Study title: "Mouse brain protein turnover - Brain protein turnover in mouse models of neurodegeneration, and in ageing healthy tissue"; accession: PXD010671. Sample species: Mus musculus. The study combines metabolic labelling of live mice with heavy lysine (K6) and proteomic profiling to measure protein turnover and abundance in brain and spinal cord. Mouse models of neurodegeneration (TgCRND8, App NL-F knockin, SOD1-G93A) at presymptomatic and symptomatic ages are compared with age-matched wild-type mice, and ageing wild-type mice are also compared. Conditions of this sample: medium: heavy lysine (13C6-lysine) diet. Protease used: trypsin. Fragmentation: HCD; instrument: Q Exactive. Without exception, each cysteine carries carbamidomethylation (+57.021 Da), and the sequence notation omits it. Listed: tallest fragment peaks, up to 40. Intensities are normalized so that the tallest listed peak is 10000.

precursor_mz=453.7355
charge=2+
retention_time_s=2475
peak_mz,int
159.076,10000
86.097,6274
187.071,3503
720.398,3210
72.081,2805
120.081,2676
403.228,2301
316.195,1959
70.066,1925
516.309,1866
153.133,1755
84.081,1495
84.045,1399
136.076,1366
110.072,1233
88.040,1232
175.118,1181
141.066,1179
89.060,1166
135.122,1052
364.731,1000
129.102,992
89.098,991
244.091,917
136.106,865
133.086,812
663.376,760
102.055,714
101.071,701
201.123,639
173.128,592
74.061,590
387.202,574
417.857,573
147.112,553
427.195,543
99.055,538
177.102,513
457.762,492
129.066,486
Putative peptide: DAGFLSYK[+6.0201]
Assignment confidence: 99%
Calculated monoisotopic mass: 905.4590 Da | Precursor mass error: -2.8 ppm | Share of listed intensity explained: 66% | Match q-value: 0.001 | Source protein: Contactin-associated protein-like 2 (Cntnap2, Q9CPW0) | Residues: 755-762 | Protein's organism: Mus musculus | Neutral mass: 905.456 Da
Fragment ions: 153.133 y1, 316.195 y2, 403.228 y3, 516.309 y4, 663.376 y5, 720.398 y6, 187.071 b2, 244.091 b3, 135.122 y1-H2O, 136.106 y1-NH3, 88.040 a1, 159.076 a2, 101.071 internal AG-CO, 129.066 internal AG, 173.128 internal LS-CO, 201.123 internal LS, 86.097 imm. L/I, 120.081 imm. F, 136.076 imm. Y